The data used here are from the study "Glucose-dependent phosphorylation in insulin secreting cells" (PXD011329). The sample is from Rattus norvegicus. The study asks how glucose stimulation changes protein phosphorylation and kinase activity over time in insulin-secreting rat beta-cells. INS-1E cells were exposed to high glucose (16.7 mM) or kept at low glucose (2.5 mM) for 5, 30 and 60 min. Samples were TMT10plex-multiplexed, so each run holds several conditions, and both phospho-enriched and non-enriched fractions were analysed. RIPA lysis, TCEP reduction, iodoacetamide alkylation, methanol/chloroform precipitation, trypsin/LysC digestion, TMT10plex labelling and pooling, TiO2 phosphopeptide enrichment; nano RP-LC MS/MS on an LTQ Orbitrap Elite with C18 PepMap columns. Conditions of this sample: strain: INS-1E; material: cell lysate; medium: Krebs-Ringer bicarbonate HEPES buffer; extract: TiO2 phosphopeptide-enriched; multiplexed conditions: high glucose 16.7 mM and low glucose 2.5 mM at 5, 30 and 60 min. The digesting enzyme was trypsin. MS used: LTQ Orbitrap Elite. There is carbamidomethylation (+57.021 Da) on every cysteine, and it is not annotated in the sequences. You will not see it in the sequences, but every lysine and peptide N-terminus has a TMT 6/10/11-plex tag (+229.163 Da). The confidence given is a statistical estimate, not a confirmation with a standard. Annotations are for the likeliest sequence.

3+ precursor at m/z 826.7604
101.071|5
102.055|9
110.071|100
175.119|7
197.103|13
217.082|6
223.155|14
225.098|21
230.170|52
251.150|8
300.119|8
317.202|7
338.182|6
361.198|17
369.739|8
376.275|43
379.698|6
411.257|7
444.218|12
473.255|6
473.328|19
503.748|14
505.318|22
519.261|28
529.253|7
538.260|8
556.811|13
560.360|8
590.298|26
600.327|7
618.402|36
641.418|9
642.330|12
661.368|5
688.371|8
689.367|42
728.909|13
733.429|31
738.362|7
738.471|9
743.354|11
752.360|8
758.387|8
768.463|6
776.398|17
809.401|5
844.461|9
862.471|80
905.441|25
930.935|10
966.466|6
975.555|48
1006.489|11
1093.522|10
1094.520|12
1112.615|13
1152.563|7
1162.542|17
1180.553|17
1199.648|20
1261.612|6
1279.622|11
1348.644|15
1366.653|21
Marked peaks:
| m/z | ion |
|---|---|
| 102.06 | imm(E) |
| 110.07 | imm(H) |
| 197.10 | int SH-CO |
| 217.08 | int SE |
| 223.16 | int HI-CO |
| 225.10 | int SH |
| 230.17 | cleaved tag |
| 251.15 | int HI |
| 317.20 | b1+ |
| 338.18 | int SHI |
| 376.28 | y1+ |
| 505.32 | y2+ |
| 519.26 | b3+ |
| 556.81 | y7++ |
| 590.30 | b4+ |
| 600.33 | y8++ |
| 618.40 | y3+ |
| 661.37 | a5+ |
| 689.37 | b5+ |
| 733.43 | y4+ |
| 743.35 | b13-H2O++ |
| 752.36 | b13++ |
| 758.39 | b6-H2O+ |
| 776.40 | b6+ |
| 844.46 | y5-H2O+ |
| 862.47 | y5+ |
| 905.44 | b7+ |
| 930.94 | b16++ |
| 975.56 | y6+ |
| 1006.49 | b8+ |
| 1093.52 | b9+ |
| 1094.52 | b9+ M+1 |
| 1112.62 | y7+ |
| 1152.56 | a10+ |
| 1162.54 | b10-H2O+ |
| 1180.55 | b10+ |
| 1199.65 | y8+ |
| 1261.61 | b11-H2O+ |
| 1279.62 | b11+ |
| 1348.64 | b12-H2O+ |
| 1366.65 | b12+ |
Peptide call: SSDAVSETSSVSHIEDLEK
Confidence: 0.99
Chemical formula: C98[13C]8H174N24[15N]2O41
Calculated mass: 2477.2539 Da
Bond coverage: 17 of 18
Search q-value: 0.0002
Observed mass: 2477.259 Da